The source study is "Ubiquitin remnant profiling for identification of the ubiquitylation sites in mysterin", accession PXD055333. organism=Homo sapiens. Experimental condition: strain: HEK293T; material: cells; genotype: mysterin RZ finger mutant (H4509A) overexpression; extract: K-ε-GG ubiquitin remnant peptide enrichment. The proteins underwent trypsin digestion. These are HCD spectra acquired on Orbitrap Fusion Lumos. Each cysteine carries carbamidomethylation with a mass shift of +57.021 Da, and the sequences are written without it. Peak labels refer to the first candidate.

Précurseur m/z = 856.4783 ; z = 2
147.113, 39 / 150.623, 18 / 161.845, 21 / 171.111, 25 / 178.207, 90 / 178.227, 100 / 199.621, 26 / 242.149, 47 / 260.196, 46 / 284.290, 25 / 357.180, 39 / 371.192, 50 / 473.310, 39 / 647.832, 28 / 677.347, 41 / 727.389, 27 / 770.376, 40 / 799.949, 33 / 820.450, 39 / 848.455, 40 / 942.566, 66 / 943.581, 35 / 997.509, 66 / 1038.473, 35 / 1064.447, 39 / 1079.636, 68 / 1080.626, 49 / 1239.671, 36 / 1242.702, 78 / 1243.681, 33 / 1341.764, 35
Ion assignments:
1242.702 y9
1079.636 y8
942.566 y7
997.509 b9
371.192 b4
242.149 b3
260.196 y2
677.347 b11(2+)
770.376 b7
473.310 y4
147.113 y1
1239.671 b10
1341.764 y10
799.949 y13(2+)
727.389 y11-17(2+)
171.111 b2
Best candidate: IGAEVYHNLK[+114.0429]NVIK 99%
Mods: a diglycine remnant of ubiquitin on K10
Precursor error: +0.2 ppm
Bond coverage: 12 of 13
From protein: Alpha-enolase (ENO1, P06733)
Protein positions: 184-197